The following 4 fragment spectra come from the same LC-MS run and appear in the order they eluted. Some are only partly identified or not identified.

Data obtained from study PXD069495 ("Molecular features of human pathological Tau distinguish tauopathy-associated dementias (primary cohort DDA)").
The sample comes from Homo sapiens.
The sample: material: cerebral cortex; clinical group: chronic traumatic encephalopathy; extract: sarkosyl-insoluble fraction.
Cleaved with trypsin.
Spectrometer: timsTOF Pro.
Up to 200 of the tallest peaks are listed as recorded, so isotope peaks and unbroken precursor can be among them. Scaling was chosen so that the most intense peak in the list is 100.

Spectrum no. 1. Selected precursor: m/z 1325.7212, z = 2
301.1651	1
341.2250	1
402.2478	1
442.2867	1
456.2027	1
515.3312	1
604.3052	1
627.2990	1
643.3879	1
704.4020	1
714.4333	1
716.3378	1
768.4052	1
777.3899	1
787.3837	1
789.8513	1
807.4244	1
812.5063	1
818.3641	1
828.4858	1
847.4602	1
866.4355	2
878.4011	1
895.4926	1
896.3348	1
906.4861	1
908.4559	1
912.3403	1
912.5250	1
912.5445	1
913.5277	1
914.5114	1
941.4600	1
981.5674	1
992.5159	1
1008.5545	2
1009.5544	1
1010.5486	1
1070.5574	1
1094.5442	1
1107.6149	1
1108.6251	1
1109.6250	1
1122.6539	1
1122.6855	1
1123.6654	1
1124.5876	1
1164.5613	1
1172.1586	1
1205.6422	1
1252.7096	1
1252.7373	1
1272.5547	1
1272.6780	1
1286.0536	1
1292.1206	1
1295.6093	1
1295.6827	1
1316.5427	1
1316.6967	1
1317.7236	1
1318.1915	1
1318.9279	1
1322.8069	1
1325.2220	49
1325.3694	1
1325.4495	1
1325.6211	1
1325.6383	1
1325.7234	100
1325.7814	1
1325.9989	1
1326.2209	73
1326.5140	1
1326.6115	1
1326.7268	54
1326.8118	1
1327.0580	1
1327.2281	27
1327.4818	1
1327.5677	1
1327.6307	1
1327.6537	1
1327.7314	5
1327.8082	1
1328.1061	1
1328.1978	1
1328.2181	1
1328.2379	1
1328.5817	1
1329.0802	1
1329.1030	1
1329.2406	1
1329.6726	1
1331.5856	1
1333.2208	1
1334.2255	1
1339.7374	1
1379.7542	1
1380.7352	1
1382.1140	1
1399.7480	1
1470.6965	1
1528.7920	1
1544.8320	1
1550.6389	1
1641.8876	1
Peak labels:
- y_3 +VQR, 402.2478
- y_4 +L, 515.3312
- y_5 +Q, 643.3879
- y_6 +A, 714.4333
- y_8 +PT, 912.5250
- y_10 +PI, 1122.6539
- y_12 +QE, 1379.7542
- y_14 +VY, 1641.8876
- b_8, 1008.5545
- b_9 +V, 1107.6149
- b_19^2+, 1124.5876
- y_8-NH3, 895.4926
- b_11-H2O, 1380.7352
- p-NH3^2+, 1316.6967
- p^2+, 1325.2220
- y_8 isotope, 913.5277
- b_8 isotope, 1009.5544
- b_9 isotope, 1108.6251
- b_9 2nd isotope, 1109.6250
- y_10 isotope, 1123.6654
Assignment: KLAQQYYLVYQEPIPTAQLVQR selected as M+1 (more likely than not, 75%); KLAQQYYLVYQ[Deamidated]EPIPTAQLVQR (less likely, 10%)
Deamidation and a 13C precursor both add about 1 Da.

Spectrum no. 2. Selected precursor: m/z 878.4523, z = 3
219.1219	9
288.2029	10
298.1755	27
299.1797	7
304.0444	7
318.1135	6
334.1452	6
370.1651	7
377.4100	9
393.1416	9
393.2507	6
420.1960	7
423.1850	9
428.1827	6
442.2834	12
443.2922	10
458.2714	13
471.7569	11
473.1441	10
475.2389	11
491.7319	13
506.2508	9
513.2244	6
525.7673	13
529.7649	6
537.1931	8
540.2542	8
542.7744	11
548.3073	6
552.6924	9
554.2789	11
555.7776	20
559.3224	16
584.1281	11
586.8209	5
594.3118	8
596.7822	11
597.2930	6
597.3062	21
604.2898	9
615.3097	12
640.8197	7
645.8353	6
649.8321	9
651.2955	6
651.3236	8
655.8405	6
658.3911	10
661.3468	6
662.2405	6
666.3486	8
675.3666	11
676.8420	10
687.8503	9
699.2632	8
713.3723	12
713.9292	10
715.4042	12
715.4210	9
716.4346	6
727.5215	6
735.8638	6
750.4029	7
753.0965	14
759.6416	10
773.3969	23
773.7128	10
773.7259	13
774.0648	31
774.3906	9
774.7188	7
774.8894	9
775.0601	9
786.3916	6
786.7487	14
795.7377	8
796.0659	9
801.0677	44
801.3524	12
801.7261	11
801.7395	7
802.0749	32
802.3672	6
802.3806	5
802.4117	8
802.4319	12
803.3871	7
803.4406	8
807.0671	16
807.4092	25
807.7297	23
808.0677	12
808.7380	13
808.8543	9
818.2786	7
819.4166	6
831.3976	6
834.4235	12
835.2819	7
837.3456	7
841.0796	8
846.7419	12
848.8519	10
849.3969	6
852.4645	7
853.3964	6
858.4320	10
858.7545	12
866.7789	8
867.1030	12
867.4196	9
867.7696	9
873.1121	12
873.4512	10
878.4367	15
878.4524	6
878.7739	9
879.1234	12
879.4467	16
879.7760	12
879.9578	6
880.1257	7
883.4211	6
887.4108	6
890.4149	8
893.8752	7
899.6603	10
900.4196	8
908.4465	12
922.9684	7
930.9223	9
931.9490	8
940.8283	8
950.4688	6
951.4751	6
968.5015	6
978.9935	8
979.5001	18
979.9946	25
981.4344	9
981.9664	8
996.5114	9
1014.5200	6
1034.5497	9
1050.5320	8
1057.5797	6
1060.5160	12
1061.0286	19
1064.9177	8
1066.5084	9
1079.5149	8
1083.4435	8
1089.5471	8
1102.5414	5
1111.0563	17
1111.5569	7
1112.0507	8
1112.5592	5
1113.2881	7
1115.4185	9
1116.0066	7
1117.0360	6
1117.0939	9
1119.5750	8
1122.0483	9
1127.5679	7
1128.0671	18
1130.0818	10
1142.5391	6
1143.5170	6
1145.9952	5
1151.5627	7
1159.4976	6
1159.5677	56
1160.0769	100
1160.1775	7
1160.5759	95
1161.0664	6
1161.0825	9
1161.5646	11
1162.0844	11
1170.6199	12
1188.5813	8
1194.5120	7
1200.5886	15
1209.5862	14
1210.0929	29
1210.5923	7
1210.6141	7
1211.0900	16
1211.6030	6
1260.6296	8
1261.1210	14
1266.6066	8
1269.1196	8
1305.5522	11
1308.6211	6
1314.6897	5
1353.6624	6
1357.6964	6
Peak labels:
- y_2 +LR, 288.2029
- y_4 +T[Dehydrated]S, 458.2714
- y_5 +T, 559.3224
- y_6 +V, 658.3911
- y_7 +G, 715.4042
- y_8 +S, 802.4319
- y_9^2+ +M[Oxidation], 475.2389
- y_10 +T, 1050.5320
- y_10^2+, 525.7673
- y_18^2+, 950.4688
- y_19^2+ +G, 978.9935
- y_20^2+ +Y, 1060.5160
- y_21^2+ +T, 1111.0563
- y_22^2+ +P, 1159.5677
- y_23^2+ +T, 1210.0929
- y_23^3+, 807.0671
- y_24^2+ +T, 1260.6296
- b_8, 849.3969
- b_13^2+, 713.3723
- y_21-NH3^2+, 1102.5414
- b_3-H2O, 298.1755
- b_8-H2O, 831.3976
- b_16-NH3^2+, 834.4235
- b_21-H2O^2+, 1079.5149
- int TM[Oxidation]SG, 393.1416
- b_3-H2O isotope, 299.1797
- y_8 isotope, 803.4406
- y_19^2+ isotope, 979.5001
- y_19^2+ 2nd isotope, 979.9946
- y_21^2+ isotope, 1111.5569
- y_21^2+ 2nd isotope, 1112.0507
- y_21^2+ 3rd isotope, 1112.5592
- y_22^2+ isotope, 1160.0769
- y_22^2+ 2nd isotope, 1160.5759
- y_22^2+ 3rd isotope, 1161.0825
- y_23^2+ isotope, 1210.5923
- y_23^2+ 2nd isotope, 1211.0900
- y_24^2+ isotope, 1261.1210
Assignment: LTTPTYGDLNHLVSATM[Oxidation]SGVTT[Dehydrated]SLR (about even, 50%); LTTPTYGDLNHLVSATM[Oxidation]SGVTTS[Dehydrated]LR (less likely, 35%)
The site of the modification is ambiguous.

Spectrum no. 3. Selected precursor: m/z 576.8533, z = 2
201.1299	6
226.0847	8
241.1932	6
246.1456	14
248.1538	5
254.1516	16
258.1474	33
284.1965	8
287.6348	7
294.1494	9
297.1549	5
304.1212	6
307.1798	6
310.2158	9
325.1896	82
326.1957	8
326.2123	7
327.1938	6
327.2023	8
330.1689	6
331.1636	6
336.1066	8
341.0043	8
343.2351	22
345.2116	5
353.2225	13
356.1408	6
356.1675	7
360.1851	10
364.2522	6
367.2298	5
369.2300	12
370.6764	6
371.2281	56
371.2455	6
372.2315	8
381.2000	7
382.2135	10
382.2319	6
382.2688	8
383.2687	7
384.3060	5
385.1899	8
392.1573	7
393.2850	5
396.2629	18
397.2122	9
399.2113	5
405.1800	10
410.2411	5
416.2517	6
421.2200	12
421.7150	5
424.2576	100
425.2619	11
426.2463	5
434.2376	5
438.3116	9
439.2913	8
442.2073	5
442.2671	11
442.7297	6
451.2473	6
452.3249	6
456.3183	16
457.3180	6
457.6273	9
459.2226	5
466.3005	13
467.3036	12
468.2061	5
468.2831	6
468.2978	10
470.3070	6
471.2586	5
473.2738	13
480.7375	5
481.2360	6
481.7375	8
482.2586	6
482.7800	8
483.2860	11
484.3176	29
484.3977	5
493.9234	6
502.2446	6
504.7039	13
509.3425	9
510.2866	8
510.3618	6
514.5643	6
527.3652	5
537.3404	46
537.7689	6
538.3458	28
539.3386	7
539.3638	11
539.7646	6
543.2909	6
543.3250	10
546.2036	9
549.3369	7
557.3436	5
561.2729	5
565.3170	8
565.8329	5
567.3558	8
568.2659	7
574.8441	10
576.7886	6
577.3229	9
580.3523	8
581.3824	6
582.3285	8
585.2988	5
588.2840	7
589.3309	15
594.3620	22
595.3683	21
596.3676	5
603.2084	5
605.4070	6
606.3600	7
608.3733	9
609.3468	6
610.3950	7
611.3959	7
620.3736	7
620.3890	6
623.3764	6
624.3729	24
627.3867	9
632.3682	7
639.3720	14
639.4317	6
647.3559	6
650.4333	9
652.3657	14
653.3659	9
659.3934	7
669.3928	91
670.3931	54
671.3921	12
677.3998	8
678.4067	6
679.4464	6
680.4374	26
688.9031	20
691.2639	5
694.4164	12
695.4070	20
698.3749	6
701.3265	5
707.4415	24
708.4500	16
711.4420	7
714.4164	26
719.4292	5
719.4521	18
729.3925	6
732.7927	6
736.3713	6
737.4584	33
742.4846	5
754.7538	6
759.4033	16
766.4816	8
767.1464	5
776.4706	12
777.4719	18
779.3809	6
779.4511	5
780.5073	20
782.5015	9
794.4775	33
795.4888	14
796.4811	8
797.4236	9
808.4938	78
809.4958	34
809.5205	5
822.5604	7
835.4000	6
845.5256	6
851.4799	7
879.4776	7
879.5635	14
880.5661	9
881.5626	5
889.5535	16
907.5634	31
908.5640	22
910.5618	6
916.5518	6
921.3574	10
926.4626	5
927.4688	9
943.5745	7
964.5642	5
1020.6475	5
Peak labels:
- y_2 +IN, 246.1456
- y_3 +V, 345.2116
- y_4 +A, 416.2517
- y_5 +G, 473.2738
- y_7 +PV, 669.3928
- b_4, 371.2281
- b_5 +L, 484.3176
- b_7 +PV, 680.4374
- b_8 +G, 737.4584
- b_9 +A, 808.4938
- b_10 +V, 907.5634
- b_11 +I, 1020.6475
- y_3-H2O, 327.2023
- y_7-NH3, 652.3657
- b_4-H2O, 353.2225
- b_5-H2O, 466.3005
- b_8-H2O, 719.4521
- b_10-H2O, 889.5535
- a_4, 343.2351
- a_5, 456.3183
- a_10, 879.5635
- int PVG, 254.1516
- int SLG, 258.1474
- int LGL, 284.1965
- int LPV, 310.2158
- int PVGA, 325.1896
- int PVGAV, 424.2576
- int PVGAVI, 537.3404
- int PVGA isotope, 326.1957
- b_4 isotope, 372.2315
- int PVGAV isotope, 425.2619
- a_5 isotope, 457.3180
- int PVGAVI isotope, 538.3458
- y_7-NH3 isotope, 653.3659
- y_7 isotope, 670.3931
- y_7 2nd isotope, 671.3921
- b_9 isotope, 809.4958
- a_10 isotope, 880.5661
- a_10 2nd isotope, 881.5626
- b_10 isotope, 908.5640
Assignment: ISLGLPVGAVIN (almost certain, 99%)
Elemental formula: C53H93N13O15 | Cleavages seen: 7 of 11 | Cleavage: one end was not made by the enzyme

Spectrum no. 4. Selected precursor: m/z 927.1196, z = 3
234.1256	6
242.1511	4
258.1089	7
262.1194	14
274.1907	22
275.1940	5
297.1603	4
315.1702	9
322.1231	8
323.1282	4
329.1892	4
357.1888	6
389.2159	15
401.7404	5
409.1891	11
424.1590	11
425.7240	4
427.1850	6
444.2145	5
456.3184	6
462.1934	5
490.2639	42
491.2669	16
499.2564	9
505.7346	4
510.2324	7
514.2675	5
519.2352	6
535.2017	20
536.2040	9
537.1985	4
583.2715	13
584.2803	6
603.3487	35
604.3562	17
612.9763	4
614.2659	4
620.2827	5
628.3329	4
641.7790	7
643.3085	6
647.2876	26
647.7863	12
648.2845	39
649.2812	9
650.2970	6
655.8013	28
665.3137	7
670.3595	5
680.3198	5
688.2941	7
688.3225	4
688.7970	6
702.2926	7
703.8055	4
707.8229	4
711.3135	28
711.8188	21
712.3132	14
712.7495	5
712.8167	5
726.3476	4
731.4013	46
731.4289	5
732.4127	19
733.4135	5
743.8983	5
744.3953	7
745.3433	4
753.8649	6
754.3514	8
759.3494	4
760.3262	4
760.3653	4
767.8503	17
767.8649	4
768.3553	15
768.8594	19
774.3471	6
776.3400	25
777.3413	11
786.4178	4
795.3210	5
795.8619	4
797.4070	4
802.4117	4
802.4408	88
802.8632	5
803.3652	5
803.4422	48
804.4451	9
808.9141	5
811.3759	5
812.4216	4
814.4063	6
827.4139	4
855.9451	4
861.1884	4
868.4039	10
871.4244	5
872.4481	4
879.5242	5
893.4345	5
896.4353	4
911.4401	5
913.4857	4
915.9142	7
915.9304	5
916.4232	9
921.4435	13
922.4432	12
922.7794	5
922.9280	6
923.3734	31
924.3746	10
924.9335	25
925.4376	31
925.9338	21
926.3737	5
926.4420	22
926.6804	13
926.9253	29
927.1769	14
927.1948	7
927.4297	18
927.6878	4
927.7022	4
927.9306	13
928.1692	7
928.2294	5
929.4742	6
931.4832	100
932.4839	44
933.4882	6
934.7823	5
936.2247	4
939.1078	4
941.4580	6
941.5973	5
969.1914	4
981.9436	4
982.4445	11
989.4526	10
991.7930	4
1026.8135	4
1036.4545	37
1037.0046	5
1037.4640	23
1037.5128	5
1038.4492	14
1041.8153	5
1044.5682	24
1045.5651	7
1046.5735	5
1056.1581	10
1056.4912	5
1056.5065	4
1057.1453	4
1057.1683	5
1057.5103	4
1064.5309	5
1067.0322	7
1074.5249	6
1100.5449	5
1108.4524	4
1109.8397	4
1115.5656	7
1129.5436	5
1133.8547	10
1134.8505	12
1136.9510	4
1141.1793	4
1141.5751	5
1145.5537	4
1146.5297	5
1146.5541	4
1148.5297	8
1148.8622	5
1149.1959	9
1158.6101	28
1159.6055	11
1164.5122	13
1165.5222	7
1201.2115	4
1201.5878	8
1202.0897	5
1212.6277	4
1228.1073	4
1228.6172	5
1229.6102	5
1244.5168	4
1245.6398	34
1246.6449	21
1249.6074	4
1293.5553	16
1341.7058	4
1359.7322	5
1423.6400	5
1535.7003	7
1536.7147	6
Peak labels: -
Assignment: none found